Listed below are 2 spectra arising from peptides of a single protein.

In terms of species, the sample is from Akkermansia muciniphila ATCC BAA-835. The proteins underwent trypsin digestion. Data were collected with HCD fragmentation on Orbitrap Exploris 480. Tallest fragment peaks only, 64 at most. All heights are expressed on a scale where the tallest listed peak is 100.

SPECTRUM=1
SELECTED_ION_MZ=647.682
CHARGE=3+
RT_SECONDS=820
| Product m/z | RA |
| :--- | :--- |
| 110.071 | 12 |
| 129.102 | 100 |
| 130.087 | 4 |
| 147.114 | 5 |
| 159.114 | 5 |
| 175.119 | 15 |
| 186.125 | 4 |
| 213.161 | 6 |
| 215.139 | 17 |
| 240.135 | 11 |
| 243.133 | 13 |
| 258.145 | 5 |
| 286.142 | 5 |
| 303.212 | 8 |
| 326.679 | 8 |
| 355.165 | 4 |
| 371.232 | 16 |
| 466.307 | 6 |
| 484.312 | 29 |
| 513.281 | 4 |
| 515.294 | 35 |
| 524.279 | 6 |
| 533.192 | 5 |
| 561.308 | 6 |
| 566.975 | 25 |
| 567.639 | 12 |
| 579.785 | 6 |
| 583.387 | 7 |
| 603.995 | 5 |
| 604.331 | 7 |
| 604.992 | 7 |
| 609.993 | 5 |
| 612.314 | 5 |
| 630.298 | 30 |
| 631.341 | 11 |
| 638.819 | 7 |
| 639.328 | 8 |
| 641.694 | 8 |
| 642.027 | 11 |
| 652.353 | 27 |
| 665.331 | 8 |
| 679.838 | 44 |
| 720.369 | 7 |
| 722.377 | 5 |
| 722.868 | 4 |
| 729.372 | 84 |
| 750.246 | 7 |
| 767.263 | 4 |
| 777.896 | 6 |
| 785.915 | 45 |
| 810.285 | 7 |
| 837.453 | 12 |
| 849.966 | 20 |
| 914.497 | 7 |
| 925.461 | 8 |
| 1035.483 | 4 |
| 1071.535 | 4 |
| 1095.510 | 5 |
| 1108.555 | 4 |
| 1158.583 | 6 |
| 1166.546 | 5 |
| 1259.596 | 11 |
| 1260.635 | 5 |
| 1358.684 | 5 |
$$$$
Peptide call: LEKIVVTSCMGKHPDRK (very likely)
Annotation: 147.114 is y1 | 303.212 is y2 | 515.294 is y4 | 652.353 is y5 | 326.679 is y5^2 | 837.453 is y7 | 1071.535 is y9 | 579.785 is y10^2 | 1259.596 is y11 | 630.298 is y11^2 | 1358.684 is y12 | 679.838 is y12^2 | 729.372 is y13^2 | 785.915 is y14^2 | 524.279 is y14^3 | 849.966 is y15^2 | 566.975 is y15^3 | 914.497 is y16^2 | 609.993 is y16^3 | 243.133 is b2 | 371.232 is b3 | 484.312 is b4 | 583.387 is b5 | 129.102 is y1-18 | 130.087 is y1-17 | 720.369 is y13-18^2 | 466.307 is b4-18 | 215.139 is a2 | 641.694 is p-18^3 | 186.125 is internal-GK | 213.161 is internal-IV | 240.135 is internal-EK-18 | 258.145 is internal-EK | 110.071 is imm. H | 642.027 is p-18^3+i

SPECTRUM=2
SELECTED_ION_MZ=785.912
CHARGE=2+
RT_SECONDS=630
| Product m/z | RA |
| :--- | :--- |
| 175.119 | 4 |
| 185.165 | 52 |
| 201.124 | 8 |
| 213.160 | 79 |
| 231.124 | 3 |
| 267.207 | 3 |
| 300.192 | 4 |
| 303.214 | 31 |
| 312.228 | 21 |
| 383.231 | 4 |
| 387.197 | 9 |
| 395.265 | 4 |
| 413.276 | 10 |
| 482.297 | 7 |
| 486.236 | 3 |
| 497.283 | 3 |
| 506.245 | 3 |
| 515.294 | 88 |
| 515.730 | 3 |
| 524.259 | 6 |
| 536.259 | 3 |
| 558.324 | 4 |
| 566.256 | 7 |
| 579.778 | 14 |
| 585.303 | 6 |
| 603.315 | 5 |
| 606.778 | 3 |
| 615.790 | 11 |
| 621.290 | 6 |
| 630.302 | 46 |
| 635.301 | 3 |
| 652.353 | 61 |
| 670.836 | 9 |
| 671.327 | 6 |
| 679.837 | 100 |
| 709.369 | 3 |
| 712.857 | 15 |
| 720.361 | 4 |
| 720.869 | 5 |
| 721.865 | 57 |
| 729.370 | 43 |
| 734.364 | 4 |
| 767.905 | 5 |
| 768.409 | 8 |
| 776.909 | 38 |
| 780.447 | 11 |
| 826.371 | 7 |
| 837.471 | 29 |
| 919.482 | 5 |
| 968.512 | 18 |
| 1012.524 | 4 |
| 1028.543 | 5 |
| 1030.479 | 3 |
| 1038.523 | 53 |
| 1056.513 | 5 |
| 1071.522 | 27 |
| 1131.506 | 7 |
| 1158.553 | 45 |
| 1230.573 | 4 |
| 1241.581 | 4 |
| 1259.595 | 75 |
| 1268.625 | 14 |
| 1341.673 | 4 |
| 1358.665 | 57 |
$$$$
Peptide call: IVVTSCMGKHPDRK (near certain)
Annotation: 303.214 is y2 | 515.294 is y4 | 652.353 is y5 | 780.447 is y6 | 837.471 is y7 | 968.512 is y8 | 1071.522 is y9 | 536.259 is y9^2 | 1158.553 is y10 | 579.778 is y10^2 | 1259.595 is y11 | 630.302 is y11^2 | 1358.665 is y12 | 679.837 is y12^2 | 729.370 is y13^2 | 213.160 is b2 | 312.228 is b3 | 413.276 is b4 | 603.315 is b6 | 734.364 is b7 | 919.482 is b9 | 1268.625 is b12 | 712.857 is b13^2 | 497.283 is y4-18 | 1241.581 is y11-18 | 621.290 is y11-18^2 | 670.836 is y12-18^2 | 671.327 is y12-17^2 | 720.361 is y13-18^2 | 395.265 is b4-18 | 482.297 is b5-18 | 585.303 is b6-18 | 1038.523 is b10-18 | 185.165 is a2 | 776.909 is p-18^2 | 201.124 is internal-VT | 300.192 is internal-VVT | 506.245 is internal-HPDR | 720.869 is y13-18^2+i

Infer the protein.
Large ribosomal subunit protein uL5 (rplE, B2UQM3).

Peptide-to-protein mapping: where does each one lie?
LEKIVVTSCMGKHPDRK (33-49), IVVTSCMGKHPDRK (36-49).

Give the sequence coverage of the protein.
Out of 193 residues, 17; that is 9%.